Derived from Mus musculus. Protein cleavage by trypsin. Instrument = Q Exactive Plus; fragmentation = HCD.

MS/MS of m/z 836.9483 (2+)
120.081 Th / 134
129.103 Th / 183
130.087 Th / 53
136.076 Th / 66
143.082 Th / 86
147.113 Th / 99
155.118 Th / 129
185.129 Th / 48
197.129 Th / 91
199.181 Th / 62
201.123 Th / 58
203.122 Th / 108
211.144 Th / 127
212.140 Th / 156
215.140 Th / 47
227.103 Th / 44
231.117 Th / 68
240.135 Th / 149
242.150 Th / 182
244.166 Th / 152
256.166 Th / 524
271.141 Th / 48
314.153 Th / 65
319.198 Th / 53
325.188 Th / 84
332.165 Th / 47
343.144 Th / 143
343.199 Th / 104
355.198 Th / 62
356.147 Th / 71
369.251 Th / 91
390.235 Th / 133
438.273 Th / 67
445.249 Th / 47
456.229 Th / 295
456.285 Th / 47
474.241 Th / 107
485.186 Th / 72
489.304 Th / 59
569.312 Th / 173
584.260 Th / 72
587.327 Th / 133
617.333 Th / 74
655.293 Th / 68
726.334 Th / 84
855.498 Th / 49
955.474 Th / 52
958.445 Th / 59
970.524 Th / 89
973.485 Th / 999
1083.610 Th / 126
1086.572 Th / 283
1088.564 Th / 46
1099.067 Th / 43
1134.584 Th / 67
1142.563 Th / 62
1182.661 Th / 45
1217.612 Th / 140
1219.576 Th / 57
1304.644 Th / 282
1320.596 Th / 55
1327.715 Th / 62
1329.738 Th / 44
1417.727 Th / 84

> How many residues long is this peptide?
Number of residues: 16.

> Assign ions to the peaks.
  129.103 y1-H2O+
  130.087 y1-NH3+
  143.082 b2+
  147.113 y1+
  185.129 int AI
  201.123 int LS
  211.144 int LP
  227.103 int PE
  242.150 int VAA
  256.166 b3+
  314.153 int LSM-H2O
  319.198 y3+
  332.165 int LSM
  343.199 int VAAT
  356.147 int PEE
  369.251 b4+
  390.235 y4+
  438.273 b5-H2O+
  445.249 int ILSM
  456.285 b5+
  485.186 int PEEE
  489.304 y5+
  569.312 b6-H2O+
  584.260 int PEEEV
  587.327 b6+
  655.293 int PEEEVA
  955.474 y9-H2O+
  973.485 y9+
  1086.572 y10+
  1217.612 y11+
  1304.644 y12+
  1417.727 y13+

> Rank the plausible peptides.
AAILSMLPEEEVAATK
Probability correct: 99%
Next best: -

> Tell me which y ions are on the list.
y1, y3, y4, y5, y9, y10, y11, y12 and y13.

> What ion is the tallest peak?
The signal at m/z 973.485 is annotated y9+: the last 9 residues (PEEEVAATK), charge 1+.